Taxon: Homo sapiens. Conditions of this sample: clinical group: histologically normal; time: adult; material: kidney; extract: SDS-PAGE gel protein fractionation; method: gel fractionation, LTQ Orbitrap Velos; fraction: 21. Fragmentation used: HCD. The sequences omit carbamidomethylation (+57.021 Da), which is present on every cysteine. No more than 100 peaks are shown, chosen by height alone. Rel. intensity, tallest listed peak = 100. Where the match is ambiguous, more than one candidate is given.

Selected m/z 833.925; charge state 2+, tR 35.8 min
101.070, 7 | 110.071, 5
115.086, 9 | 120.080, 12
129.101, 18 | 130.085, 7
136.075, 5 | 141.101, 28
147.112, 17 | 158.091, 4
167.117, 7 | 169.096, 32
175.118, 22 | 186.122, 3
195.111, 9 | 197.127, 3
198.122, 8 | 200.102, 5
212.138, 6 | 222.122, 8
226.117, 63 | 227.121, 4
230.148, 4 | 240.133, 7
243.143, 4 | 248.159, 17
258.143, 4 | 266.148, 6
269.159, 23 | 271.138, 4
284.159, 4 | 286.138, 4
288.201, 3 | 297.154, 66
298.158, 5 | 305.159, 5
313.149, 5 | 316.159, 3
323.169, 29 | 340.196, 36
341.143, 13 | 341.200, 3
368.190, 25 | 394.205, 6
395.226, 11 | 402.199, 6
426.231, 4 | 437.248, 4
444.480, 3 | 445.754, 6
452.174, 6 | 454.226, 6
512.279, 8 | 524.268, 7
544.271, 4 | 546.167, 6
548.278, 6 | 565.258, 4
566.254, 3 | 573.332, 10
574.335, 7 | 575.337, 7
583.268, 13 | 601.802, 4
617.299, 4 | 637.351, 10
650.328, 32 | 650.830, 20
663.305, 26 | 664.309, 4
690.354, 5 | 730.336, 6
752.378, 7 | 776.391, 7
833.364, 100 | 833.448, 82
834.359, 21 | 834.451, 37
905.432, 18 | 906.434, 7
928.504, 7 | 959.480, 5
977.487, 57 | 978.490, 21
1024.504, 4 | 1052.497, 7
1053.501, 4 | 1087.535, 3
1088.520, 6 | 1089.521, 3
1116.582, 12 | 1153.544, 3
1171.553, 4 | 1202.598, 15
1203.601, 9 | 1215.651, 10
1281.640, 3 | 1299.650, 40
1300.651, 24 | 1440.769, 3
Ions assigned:
147.112	y1
248.159	y2
395.226	y3
524.268	y4
637.351	y5
752.378	y6
977.487	y8
1202.598	y10
601.802	y10++
1299.650	y11
650.328	y11++
169.096	b2
240.133	b3
297.154	b4
368.190	b5
690.354	b8
129.101	y1-H2O
130.085	y1-NH3
230.148	y2-H2O
959.480	y8-H2O
1087.535	y9-H2O
1088.520	y9-NH3
544.271	y9-H2O++
1281.640	y11-H2O
222.122	b3-H2O
141.101	a2
212.138	a3
269.159	a4
340.196	a5
167.117	PP-CO internal
195.111	PP internal
198.122	PQ-CO internal
200.102	AGA internal
226.117	PQ internal
266.148	APP internal
323.169	PPQ internal
341.143	PQD internal
394.205	APPQ internal
454.226	PQDL internal
548.278	PPQPQ internal
566.254	PQPQD internal
583.268	PQDLE internal
663.305	PPQPQD internal
730.336	PQDLEF internal
101.070	imm. Q
120.080	imm. F
227.121	PQ internal 13C
298.158	b4 13C
341.200	a5 13C
650.830	y11++ 13C
664.309	PPQPQD internal 13C
978.490	y8 13C
1089.521	y9-NH3 13C
1203.601	y10 13C
1300.651	y11 13C
Leading candidate: APAGAPPQPQDLEFTK (0.99)
Formula: C75H115N19O24
Cleavages seen: 12 of 15
From protein: Cytochrome b-c1 complex subunit 2, mitochondrial (UQCRC2, P22695)
Protein positions: 27-42
Species: Homo sapiens
Measured neutral mass: 1665.835 Da
Order taken from the database: A1-P2, P7-Q8, P9-Q10